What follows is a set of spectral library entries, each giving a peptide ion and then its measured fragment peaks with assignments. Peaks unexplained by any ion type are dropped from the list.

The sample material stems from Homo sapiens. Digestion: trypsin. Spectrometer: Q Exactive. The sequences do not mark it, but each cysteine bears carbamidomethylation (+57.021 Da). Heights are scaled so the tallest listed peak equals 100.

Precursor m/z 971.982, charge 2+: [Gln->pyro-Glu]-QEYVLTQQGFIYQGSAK
186.086   14.11 (QG internal)
200.141   10.21 (y2-H2O)
201.123   8.78 (y2-NH3)
215.140   26.66 (LT internal)
218.152   23.84 (y2)
230.112   22.29 (TQ internal)
235.142   93.26 (YV-CO internal)
263.141   49.29 (YV internal)
292.131   23.34 (YQ internal)
305.186   13.89 (y3)
318.183   15.53 (GFI internal)
333.154   14.43 (QGF internal)
344.191   12.45 (y4-H2O)
362.203   57.71 (y4)
376.149   28.42 (a3)
404.143   100.00 (b3)
472.248   16.50 (y5-H2O)
473.240   33.74 (y5-NH3)
490.263   24.50 (y5)
503.213   42.09 (b4)
653.328   71.34 (y6)
655.322   10.35 (y12-H2O^2)
766.404   13.75 (y7)
1081.519   10.85 (y10-NH3)
Assignment confidence: near certain